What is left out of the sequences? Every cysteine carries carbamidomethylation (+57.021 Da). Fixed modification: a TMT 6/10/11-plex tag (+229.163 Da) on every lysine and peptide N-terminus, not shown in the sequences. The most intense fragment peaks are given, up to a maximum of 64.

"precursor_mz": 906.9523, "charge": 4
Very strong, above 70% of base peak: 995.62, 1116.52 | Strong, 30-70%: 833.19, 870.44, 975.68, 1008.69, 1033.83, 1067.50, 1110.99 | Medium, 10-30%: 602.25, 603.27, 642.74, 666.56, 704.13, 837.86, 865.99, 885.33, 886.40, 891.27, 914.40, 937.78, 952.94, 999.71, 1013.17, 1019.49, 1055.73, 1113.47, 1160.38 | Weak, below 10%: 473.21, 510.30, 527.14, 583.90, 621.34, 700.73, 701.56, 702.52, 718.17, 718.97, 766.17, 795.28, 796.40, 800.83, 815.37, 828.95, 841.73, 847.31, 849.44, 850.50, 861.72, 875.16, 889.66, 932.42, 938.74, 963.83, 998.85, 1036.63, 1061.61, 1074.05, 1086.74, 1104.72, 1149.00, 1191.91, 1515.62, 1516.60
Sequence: EFDLDGLFSSLDKAIDASKDQDTM[+15.9949]ME, probability 55%; alternatively EFDLDGLFSSLDKAIDASKDQDTMM[+15.9949]E, probability 40%
Protein match: Nuclear GTP-binding protein NUG1 (NUG1, P40010) | Organism: Saccharomyces cerevisiae
Ion assignments (top candidate): {"b24 3+": 1116.52, "b21 3+": 995.62, "b22 3+": 1033.83, "b23 3+": 1067.50, "b19 3+": 914.40, "b16 2+": 1113.47, "y7": 885.33, "b7": 1019.49, "b15 2+": 1055.73, "b14 2+": 998.85, "b8 2+": 583.90, "y13 2+": 850.50, "b13 2+": 963.83, "y10 2+": 700.73, "y4": 527.14, "b5": 849.44, "y11": 1515.62, "b3": 621.34, "y15 2+": 1086.74, "y11 isotope": 1516.60}

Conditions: The sample was obtained from Saccharomyces cerevisiae. Reduction (TCEP), alkylation (iodoacetamide), chloroform-methanol cleanup, trypsin digestion, Sep-Pak desalting, TMT 2-plex labelling, basic-pH C18 fractionation into super-fractions, nano-LC C18 on Orbitrap Fusion/Lumos with CID MS2 ion trap and SPS-HCD MS3 (multinotch). Fragment masses are of low resolution, good to about 0.5 m/z.